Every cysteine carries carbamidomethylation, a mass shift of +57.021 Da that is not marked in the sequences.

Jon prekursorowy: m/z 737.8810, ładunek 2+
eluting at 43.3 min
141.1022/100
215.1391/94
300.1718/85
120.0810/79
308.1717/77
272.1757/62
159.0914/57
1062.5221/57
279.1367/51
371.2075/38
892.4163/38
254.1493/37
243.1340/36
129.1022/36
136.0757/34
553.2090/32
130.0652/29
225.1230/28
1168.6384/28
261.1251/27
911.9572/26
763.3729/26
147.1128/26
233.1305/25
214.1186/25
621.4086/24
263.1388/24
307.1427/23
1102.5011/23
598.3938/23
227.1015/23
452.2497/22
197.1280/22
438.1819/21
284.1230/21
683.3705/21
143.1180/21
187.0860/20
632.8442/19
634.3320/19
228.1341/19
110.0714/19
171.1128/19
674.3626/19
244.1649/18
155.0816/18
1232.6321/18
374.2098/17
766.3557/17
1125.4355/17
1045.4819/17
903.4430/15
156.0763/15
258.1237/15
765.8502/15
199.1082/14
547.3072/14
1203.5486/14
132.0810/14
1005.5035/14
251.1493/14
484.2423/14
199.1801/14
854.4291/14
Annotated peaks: y2+ = 263.1388; y5+ = 634.3320; y6+ = 763.3729; y7+ = 892.4163; y8+ = 1005.5035; y9+ = 1062.5221; y11+ = 1232.6321; b2+ = 243.1340; b2-H2O+ = 225.1230; b5-H2O+ = 452.2497; a2+ = 215.1391; internal GLG = 228.1341; immonium F = 120.0810
Peptide call: ELGLGLEESQRPF
ID confidence: firm
Also possible: nothing close
Molecular formula: C65H103N17O22
Intensity explained: 25%
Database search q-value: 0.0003
Order not shown by the fragments: E1-L2, G3-L4, S9-R11, P12-F13

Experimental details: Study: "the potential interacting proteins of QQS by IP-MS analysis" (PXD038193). Material from Arabidopsis thaliana was analysed. Experimental condition: material: anthers; time: flower stage 12-15; genotype: wild type; extract: anti-FLAG immunoprecipitation. Digestion: trypsin. Instrument: LTQ (fragmentation by HCD).